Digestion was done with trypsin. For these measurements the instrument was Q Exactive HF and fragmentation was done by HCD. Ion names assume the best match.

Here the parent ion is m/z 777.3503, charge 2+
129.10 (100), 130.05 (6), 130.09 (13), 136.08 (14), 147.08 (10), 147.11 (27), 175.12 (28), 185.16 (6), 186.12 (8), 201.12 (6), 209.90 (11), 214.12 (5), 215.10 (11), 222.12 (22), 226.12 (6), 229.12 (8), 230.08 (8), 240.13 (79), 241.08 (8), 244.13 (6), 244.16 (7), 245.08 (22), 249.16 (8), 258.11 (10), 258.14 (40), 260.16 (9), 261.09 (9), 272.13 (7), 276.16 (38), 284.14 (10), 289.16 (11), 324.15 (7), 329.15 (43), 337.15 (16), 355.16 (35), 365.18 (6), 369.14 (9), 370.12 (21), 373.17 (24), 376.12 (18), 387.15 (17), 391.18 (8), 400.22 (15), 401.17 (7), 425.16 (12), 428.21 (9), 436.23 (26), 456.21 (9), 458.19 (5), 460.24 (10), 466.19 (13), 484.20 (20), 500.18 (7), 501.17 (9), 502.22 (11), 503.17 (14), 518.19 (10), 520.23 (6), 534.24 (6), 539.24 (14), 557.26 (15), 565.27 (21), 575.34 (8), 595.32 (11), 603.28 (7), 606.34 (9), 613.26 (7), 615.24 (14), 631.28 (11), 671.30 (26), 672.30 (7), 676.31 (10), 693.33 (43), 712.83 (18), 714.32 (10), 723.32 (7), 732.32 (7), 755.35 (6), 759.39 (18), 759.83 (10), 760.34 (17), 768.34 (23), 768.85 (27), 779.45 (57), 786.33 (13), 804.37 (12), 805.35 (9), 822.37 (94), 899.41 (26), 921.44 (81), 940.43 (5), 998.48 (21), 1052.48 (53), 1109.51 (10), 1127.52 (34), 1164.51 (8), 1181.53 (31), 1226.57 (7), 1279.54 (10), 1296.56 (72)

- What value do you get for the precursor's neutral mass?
  With 1.00728 as the proton mass, (m/z − 1.00728) × 2 = 1552.686 Da.

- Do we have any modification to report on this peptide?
  No, none.

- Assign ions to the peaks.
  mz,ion
175.12,y1
289.16,y2
436.23,y3
565.27,y4
693.33,y5
822.37,y6
921.44,y7
1052.48,y8
1181.53,y9
1296.56,y10
712.83,y11²⁺
258.14,b2
373.17,b3
732.32,b6
676.31,y5-NH3
804.37,y6-H2O
805.35,y6-NH3
240.13,b2-H2O
355.16,b3-H2O
484.20,b4-H2O
615.24,b5-H2O
714.32,b6-H2O
768.34,precursor-H2O²⁺
201.12,internal-VE-CO
229.12,internal-VE
244.13,internal-KD
245.08,internal-DE
258.11,internal-EQ
261.09,internal-EM
376.12,internal-DEM
768.85,precursor-H2O²⁺+i

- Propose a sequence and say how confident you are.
  EKDEMVEQEFNR
Confidence: secure, 99%